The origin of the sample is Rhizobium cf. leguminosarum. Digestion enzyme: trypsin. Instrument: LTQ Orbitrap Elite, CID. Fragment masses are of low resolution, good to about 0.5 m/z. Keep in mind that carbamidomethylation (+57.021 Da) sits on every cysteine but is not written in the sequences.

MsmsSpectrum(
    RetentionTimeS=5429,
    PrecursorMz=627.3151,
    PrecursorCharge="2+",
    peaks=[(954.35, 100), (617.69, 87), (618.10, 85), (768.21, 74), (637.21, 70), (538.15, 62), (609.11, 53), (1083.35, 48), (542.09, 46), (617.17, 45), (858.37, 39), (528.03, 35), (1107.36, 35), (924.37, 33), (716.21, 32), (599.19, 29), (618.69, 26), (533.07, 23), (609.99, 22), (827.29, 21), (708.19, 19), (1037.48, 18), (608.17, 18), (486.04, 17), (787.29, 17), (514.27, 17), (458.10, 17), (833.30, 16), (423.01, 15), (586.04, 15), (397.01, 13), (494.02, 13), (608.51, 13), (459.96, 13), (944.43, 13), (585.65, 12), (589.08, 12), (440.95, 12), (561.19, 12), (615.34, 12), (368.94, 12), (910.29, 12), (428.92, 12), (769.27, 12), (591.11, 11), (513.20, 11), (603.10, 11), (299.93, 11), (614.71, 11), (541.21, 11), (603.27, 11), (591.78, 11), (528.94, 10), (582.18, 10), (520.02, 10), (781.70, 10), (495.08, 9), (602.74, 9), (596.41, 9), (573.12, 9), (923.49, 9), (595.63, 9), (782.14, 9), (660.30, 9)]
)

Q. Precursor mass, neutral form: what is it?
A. Computed: 1252.616 Da. Method: (m/z − 1.00728) × 2.

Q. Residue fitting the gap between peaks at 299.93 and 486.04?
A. Gap: 186.11 | Match: tryptophan (W) | Residue mass: 186.08

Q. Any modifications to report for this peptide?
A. No, nothing to report.

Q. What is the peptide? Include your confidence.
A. GIEWMVDLYK - 99%

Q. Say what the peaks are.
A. [(299.93, "b3"), (423.01, "y3"), (458.10, "a4"), (486.04, "b4"), (538.15, "y4"), (542.09, "y8(2+)"), (599.19, "b5-H2O or y9(2+)"), (617.17, "b5"), (618.10, "p-H2O(2+)"), (637.21, "y5"), (716.21, "b6"), (768.21, "y6"), (769.27, "y6 isotope"), (944.43, "b8"), (954.35, "y7"), (1083.35, "y8"), (1107.36, "b9")]